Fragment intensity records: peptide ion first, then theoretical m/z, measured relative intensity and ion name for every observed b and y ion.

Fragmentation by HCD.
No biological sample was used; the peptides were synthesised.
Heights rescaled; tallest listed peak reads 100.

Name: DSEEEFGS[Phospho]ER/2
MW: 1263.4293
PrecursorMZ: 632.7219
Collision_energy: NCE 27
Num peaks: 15
175.119 15 y1+
203.066 38 b2+
304.162 25 y2+
332.109 34 b3+
338.129 7 y5++
461.151 47 b4+
471.160 14 y3+
528.181 58 y4+
531.692 7 y8++
590.194 36 b5+
675.250 100 y5+
737.262 14 b6+
804.292 55 y6+
933.335 55 y7+
1062.378 14 y8+

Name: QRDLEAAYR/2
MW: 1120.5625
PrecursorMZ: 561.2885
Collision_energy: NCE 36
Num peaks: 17
175.119 100 y1+
285.167 21 b2+
321.664 4 b5++
338.182 15 y2+
357.182 8 b6++
400.194 23 b3+
409.219 25 y3+
480.257 91 y4+
497.259 12 y8++
513.278 6 b4+
609.299 54 y5+
642.321 45 b5+
713.358 36 b6+
722.383 55 y6+
784.395 64 b7+
837.410 73 y7+
947.458 20 b8+

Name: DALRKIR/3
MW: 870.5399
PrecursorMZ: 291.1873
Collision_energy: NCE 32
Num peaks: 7
175.119 45 y1+
187.071 3 b2+
286.703 24 y4++
288.203 23 y2+
343.245 100 y5++
378.764 52 y6++
416.298 35 y3+

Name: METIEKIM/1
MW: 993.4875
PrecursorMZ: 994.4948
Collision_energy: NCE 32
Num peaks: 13
150.058 2 y1+
261.090 45 b2+
263.142 5 y2+
362.138 100 b3+
391.237 30 y3+
475.222 24 b4+
520.280 15 y4+
604.265 25 b5+
633.364 3 y5+
732.360 12 b6+
734.412 3 y6+
845.444 58 b7+
863.454 2 y7+

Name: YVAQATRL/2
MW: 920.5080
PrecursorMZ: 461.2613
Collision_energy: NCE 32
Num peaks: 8
263.139 17 b2+
288.203 2 y2+
334.176 2 b3+
389.251 5 y3+
460.288 17 y4+
588.346 18 y5+
659.383 100 y6+
758.452 13 y7+

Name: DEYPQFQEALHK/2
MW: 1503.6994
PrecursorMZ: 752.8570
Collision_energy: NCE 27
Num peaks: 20
147.113 7 y1+
245.077 41 b2+
284.172 7 y2+
397.256 3 y3+
408.140 7 b3+
468.293 4 y4+
500.764 1 y8++
505.193 1 b4+
549.291 100 y9++
597.336 5 y5+
630.822 33 y10++
695.344 2 y11++
725.394 6 y6+
780.320 2 b6+
872.462 14 y7+
1000.521 6 y8+
1097.574 57 y9+
1221.542 1 b10+
1260.637 3 y10+
1358.601 2 b11+

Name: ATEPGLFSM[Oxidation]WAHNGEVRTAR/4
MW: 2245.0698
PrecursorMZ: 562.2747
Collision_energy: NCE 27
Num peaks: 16
173.092 7 b2+
301.690 7 y5++
451.744 2 y8++
510.913 9 y13+++
520.273 5 y9++
555.792 4 y10++
559.935 18 y14+++
597.630 4 y15+++
616.637 12 y16+++
648.831 7 y11++
648.988 100 y17+++
692.002 2 y18+++
722.349 2 y12++
765.865 9 y13++
839.399 9 y14++
924.452 2 y16++

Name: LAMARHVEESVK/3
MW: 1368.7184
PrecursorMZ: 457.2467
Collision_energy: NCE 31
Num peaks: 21
147.113 22 y1+
185.128 13 b2+
246.181 6 y2+
333.213 9 y3+
340.687 3 b6++
390.221 2 b7++
414.217 1 y7++
454.742 4 b8++
492.267 2 y8++
519.263 7 b9++
527.786 16 y9++
543.307 3 b5+
562.779 6 b10++
591.298 8 y5+
593.306 76 y10++
628.824 100 y11++
680.366 7 b6+
690.367 3 y6+
779.435 2 b7+
827.426 3 y7+
908.477 2 b8+

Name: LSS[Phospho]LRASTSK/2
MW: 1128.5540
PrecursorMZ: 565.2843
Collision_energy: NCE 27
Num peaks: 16
147.113 60 y1+
201.123 16 b2+
234.145 49 y2+
335.193 16 y3+
368.122 35 b3+
381.727 46 y7++
422.225 15 y4+
465.226 75 y8++
493.262 22 y5+
508.742 57 y9++
637.307 11 b5+
649.363 19 y6+
708.344 10 b6+
762.447 100 y7+
896.424 16 b8+
983.456 20 b9+

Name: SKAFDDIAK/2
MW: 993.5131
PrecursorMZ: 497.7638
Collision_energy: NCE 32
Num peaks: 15
147.113 19 y1+
216.134 40 b2+
218.150 23 y2+
287.171 13 b3+
331.234 16 y3+
434.240 2 b4+
446.261 12 y4+
454.248 15 y8++
549.267 3 b5+
561.288 12 y5+
664.294 6 b6+
708.356 31 y6+
777.378 3 b7+
779.393 100 y7+
848.415 2 b8+

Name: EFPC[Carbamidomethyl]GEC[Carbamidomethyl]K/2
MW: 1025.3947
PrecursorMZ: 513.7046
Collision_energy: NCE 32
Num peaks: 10
147.113 3 y1+
277.118 5 b2+
307.143 21 y2+
327.123 1 y5++
375.649 100 y6++
436.186 2 y3+
449.183 2 y7++
493.208 26 y4+
653.238 41 y5+
750.291 75 y6+